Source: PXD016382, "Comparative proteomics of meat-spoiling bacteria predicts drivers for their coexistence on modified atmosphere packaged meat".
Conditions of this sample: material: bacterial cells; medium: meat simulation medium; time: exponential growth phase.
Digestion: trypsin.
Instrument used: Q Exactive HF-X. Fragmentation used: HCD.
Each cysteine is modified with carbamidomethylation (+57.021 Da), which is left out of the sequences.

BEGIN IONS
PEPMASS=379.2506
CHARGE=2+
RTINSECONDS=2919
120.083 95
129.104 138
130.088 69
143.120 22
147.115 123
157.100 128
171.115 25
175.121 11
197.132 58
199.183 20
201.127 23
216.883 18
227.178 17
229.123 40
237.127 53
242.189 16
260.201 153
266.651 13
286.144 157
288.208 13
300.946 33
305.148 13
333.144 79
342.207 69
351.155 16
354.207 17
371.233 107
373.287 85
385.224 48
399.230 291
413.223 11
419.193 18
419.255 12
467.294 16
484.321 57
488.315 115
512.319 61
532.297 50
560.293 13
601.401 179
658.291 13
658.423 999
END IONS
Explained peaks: 147.115 = y1, 260.201 = y2, 373.287 = y3, 488.315 = y4, 601.401 = y5, 658.423 = y6, 157.100 = b2, 130.088 = y1-NH3, 129.104 = a2, 242.189 = a3, 143.120 = int. GL-CO, 171.115 = int. GL, 199.183 = int. LI-CO, 201.127 = int. LD-CO, 227.178 = int. LI, 229.123 = int. LD, 286.144 = int. GLD, 342.207 = int. LDL, 399.230 = int. GLDL
Call: VGLDLIK (0.99)
Modified residues: none
Elemental formula: C35H64N8O10
Calculated mass: 756.4745 Da
Precursor error: +16.0 ppm
Backbone bonds with an ion: 6 of 6
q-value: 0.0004